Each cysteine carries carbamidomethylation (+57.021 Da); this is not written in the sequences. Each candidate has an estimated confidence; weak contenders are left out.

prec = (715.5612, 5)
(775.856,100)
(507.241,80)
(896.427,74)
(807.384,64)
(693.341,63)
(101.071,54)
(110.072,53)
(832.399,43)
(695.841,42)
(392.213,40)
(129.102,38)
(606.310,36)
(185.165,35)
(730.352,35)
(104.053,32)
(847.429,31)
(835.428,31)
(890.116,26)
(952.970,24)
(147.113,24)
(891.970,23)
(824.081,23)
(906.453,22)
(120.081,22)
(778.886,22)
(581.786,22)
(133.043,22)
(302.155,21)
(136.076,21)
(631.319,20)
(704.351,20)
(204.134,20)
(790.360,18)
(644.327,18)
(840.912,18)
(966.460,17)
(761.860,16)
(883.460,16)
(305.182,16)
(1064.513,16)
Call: TPLHAAAFTDHVECLQLLLSHNAQVNSVDSTGK
Probability correct: 0.99
Mods: only the fixed ones
Calculated mass: 3572.7682 Da
Precursor mass error: +0.4 ppm
Share of listed intensity explained: 79%
Backbone bonds with an ion: 18 of 32
From protein: Serine/threonine-protein phosphatase 6 regulatory ankyrin repeat subunit A (ANKRD28, O15084)
Location: 825-857
Protein's organism: Homo sapiens
Residues whose order the peaks leave open: T1-H11, L19-A23
What each peak is: 775.856 (b14(2+)), 507.241 (y5), 896.427 (b16(2+)), 807.384 (y8), 693.341 (y7), 101.071 (immonium Q), 110.072 (immonium H), 832.399 (b15(2+)), 695.841 (b13(2+)), 392.213 (y4), 129.102 (y1-H2O), 606.310 (y6), 847.429 (b23(3+)), 835.428 (y16(2+)), 890.116 (b24(3+)), 952.970 (b17(2+)), 147.113 (y1), 891.970 (y17(2+)), 906.453 (y9), 120.081 (immonium F), 778.886 (y15(2+)), 581.786 (b11(2+)), 133.043 (immonium C(cam)), 631.319 (b12(2+)), 204.134 (y2), 790.360 (y8-NH3), 883.460 (y17-NH3(2+)), 305.182 (y3)

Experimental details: In terms of species, the sample is from Homo sapiens. Experimental condition: material: ejaculated spermatozoa. The peptides result from digestion with trypsin. Peptide fragmentation: HCD.